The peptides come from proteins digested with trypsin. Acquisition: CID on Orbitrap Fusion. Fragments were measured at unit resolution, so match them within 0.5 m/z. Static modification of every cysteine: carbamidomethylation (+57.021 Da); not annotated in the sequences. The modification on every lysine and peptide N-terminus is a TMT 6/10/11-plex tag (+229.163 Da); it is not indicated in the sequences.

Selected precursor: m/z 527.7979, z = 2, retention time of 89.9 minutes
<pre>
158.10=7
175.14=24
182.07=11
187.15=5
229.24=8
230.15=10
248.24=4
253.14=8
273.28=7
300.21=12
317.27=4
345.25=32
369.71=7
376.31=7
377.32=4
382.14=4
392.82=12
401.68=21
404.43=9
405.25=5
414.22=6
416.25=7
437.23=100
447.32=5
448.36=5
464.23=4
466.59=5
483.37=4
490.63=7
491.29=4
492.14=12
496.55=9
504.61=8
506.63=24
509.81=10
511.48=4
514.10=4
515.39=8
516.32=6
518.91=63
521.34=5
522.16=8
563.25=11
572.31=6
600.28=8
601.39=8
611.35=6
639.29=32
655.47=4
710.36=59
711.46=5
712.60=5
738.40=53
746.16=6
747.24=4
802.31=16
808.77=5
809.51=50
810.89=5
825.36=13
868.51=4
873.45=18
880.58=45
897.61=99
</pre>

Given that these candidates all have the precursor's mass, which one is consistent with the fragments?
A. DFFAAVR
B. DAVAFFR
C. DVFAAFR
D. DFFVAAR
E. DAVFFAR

Choice D, DFFVAAR.

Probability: 99%
Marked peaks: y1-NH3 at 158.10, y1 at 175.14, y2-NH3 at 229.24, y3-NH3 at 300.21, b1 at 345.25, y4 at 416.25, a2 at 464.23, b2 at 492.14, p-H2O++ at 518.91, y5 at 563.25, a3 at 611.35, b3 at 639.29, y6 at 710.36, y6 13C at 711.46, b4 at 738.40, b5 at 809.51, b6 at 880.58